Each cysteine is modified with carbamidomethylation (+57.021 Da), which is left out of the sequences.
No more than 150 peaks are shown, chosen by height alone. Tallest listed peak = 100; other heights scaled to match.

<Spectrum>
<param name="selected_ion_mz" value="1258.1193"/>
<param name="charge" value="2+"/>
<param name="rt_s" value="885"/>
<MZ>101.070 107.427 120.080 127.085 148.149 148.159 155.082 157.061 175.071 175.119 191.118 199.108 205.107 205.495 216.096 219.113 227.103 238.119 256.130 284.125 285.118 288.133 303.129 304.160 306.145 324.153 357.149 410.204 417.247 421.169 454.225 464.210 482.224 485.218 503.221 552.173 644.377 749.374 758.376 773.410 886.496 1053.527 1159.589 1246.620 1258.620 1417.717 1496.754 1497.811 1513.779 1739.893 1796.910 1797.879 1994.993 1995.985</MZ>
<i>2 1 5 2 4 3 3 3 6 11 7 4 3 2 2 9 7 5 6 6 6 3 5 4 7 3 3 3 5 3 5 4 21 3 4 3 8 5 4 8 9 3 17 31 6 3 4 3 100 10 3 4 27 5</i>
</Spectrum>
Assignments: y1 +R (175.119); y2 +E (304.160); y3 +L (417.247); y5 +NL (644.377); y6 +E (773.410); y7 +I (886.496); y10 +GSE (1159.589); y11 +S (1246.620); y14 +PGL (1513.779); y16 +PE (1739.893); y17 +G (1796.910); y19 +PT (1994.993); b2 +AF (219.113); b3 +S (306.145); y14-NH3 (1496.754); y20-NH3++ (1053.527); b3-H2O (288.133); b5-H2O (503.221); a2 (191.118); internal GP-CO (127.085); internal GP (155.082); internal SS-H2O (157.061); internal SS (175.071); internal PT (199.108); internal SQ (216.096); internal PE (227.103); internal PTG-H2O (238.119); internal PTG (256.130); internal GPE (284.125); internal SSQ-H2O (285.118); internal SSQ (303.129); internal PEP (324.153); internal PTGPE (482.224); immonium Q (101.070); immonium F (120.080); y19 iso1 (1995.985)
Suggested sequence: AFSSQPTGPEPGLSGSEIENLLER
Confidence: confident
PTMs: none | Calculated mass: 2514.2238 Da | Intensity explained: 85% | Precursor neutral mass: 2514.224 Da | Order not fixed by the main ion series: A1-F2, S4-Q5, P6-T7, P9-E10, P11-L13, G15-E17, N20-L21

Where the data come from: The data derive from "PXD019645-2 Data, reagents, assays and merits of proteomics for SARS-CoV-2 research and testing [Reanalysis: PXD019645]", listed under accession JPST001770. The peptides come from proteins digested with trypsin. Mass spectrometer used: Orbitrap Fusion Lumos.